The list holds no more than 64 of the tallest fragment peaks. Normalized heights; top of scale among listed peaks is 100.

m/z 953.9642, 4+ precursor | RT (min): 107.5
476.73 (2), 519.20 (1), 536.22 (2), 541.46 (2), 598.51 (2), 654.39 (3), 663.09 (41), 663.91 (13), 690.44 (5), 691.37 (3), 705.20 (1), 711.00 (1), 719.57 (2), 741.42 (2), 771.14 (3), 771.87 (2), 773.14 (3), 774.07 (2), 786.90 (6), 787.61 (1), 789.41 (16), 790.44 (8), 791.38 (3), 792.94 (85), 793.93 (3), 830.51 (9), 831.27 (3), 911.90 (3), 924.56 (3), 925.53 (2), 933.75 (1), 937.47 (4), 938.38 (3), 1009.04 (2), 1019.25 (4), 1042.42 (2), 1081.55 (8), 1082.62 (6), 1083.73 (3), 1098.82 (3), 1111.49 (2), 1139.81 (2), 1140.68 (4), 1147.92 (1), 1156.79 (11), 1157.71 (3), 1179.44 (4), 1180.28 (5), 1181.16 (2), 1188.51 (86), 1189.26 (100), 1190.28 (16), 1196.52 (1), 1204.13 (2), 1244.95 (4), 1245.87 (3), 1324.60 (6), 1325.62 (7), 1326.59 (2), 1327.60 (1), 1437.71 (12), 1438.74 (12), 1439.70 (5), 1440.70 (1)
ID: [+229.1629]-SGNSDVYENEIPGGQYTN[+0.9840]LHFQAHSM[+15.9949]GLGSK[+229.1629] [0.35]; alternatively [+229.1629]-SGNSDVYENEIPGGQYTNLHFQ[+0.9840]AHSM[+15.9949]GLGSK[+229.1629] [0.20]; alternatively [+229.1629]-SGNSDVYENEIPGGQYTNLHFQAHSM[+15.9949]GLGSK[+229.1629] selected as M+1 [0.15]
Observed mass: 3811.828 Da
Peak annotations, taking the likeliest candidate: 663.09 b(10) 2+; 789.41 b(6); 790.44 b(6) isotope; 792.94 y(20) 3+; 830.51 y(21) 3+; 924.56 y(7); 937.47 y(15) 2+; 1019.25 y(16) 2+; 1081.55 b(8); 1082.62 b(8) isotope; 1188.51 y(20) 2+; 1324.60 b(10); 1437.71 b(11); 1438.74 b(11) isotope

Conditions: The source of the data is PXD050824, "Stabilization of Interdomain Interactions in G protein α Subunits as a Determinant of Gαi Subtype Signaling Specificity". Organism(s): Homo sapiens. Digest: trypsin. For these measurements the instrument was Orbitrap Fusion and fragmentation was done by CID. Fragment tolerance: 0.5 m/z.